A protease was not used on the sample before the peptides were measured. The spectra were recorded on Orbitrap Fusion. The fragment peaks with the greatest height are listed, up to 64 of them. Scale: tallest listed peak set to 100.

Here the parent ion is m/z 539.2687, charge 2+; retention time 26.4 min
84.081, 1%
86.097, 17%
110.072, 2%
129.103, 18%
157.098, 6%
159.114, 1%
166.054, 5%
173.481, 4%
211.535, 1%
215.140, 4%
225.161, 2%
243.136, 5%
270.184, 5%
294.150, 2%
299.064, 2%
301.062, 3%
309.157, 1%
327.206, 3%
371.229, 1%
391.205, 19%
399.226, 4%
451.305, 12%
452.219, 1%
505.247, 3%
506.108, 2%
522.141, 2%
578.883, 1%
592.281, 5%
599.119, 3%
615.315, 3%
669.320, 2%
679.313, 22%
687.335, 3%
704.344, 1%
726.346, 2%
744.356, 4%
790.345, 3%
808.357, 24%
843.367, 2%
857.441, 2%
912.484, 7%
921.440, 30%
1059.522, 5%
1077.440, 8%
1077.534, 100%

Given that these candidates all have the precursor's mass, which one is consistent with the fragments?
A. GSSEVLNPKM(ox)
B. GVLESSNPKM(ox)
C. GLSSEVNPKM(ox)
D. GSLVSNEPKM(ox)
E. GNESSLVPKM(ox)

The peptide is GVLESSNPKM(ox) (B). b and y ions matched to peaks: 6 for A, 13 for B, 6 for C, 5 for D and 5 for E.

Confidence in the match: confident, 99%
Marked peaks:
y1	166.054
y2	294.150
y3	391.205
y4	505.247
y5	592.281
y6	679.313
y7	808.357
y8	921.440
b2	157.098
b3	270.184
b4	399.226
b7	687.335
b9	912.484
y3-CH4SO	327.206
y6-CH4SO	615.315
y7-CH4SO	744.356
y7-H2O	790.345
y8-CH4SO	857.441
y8-H2O^2+	452.219
b7-H2O	669.320
a2	129.103
a4	371.229
precursor	1077.534
LE-CO internal	215.140
LE internal	243.136
imm(K-NH3)	84.081
imm(L/I)	86.097